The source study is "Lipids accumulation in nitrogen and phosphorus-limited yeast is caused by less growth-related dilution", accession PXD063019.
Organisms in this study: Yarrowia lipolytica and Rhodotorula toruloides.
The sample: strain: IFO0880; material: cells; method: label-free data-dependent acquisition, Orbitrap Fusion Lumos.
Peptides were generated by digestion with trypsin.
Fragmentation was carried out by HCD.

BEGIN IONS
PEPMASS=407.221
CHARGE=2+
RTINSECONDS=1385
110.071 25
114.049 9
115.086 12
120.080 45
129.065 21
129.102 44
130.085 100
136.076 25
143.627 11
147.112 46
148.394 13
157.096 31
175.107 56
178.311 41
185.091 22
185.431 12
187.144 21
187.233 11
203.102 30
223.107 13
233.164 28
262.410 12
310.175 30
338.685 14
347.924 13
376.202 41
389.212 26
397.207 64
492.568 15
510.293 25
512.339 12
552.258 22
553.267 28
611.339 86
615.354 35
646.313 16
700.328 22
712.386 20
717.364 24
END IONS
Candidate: TTTISYK
Certainty: high
Other possibilities: -
Mods: none; Formula: C36H60N8O13; Share of listed intensity explained: 49%; Backbone bonds with an ion: 6 of 6; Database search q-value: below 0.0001; Neutral mass: 812.427 Da; Order taken from the database: none
Peaks accounted for: 129.102 y1-H2O, 130.085 y1-NH3, 136.076 immonium Y, 147.112 y1, 175.107 a2, 185.091 b2-H2O, 203.102 b2, 310.175 y2, 397.207 y3, 510.293 y4, 611.339 y5, 712.386 y6